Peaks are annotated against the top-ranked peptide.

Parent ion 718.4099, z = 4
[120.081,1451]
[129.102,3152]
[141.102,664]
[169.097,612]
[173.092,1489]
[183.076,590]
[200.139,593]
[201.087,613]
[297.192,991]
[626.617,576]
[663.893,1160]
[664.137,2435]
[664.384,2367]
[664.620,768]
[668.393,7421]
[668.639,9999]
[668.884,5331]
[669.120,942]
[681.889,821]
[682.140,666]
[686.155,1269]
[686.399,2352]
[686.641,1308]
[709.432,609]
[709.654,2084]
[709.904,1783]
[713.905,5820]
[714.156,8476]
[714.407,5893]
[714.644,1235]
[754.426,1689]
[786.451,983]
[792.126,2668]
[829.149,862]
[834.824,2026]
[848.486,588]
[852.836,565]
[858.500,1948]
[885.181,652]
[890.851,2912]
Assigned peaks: 754.426 = y19+++; 792.126 = y20+++ +L; 834.824 = y21+++ +K; 858.500 = y22+++ +A; 890.851 = y23+++ +P; 668.393 = y23++++; 686.155 = y24++++ +A; 201.087 = b2 +EA; 714.407 = b12++; 129.102 = y1-H2O; 183.076 = b2-H2O; 173.092 = a2; 713.905 = p-H2O++++; 714.156 = p-NH3++++; 141.102 = internal-AP-CO; 169.097 = internal-AP; 200.139 = internal-AK; 297.192 = internal-PAK; 120.081 = imm(F); 668.639 = y23++++ isotope; 668.884 = y23++++ 2nd isotope
Candidate: EAPAKLSLWQRFLGLFGIRPSKNNK
Probability: 90%
Organism: Akkermansia muciniphila

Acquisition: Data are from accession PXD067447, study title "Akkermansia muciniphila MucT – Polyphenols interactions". Origin (species): Akkermansia muciniphila ATCC BAA-835. Cell pellets lysed by sonication in Tris buffer, proteins reduced, alkylated and trypsin digested; peptides analysed by nanoLC-MS/MS on an nLC1000 with an Orbitrap Exploris 480. Protease: trypsin. Mass spectrometer Orbitrap Exploris 480, fragmentation HCD.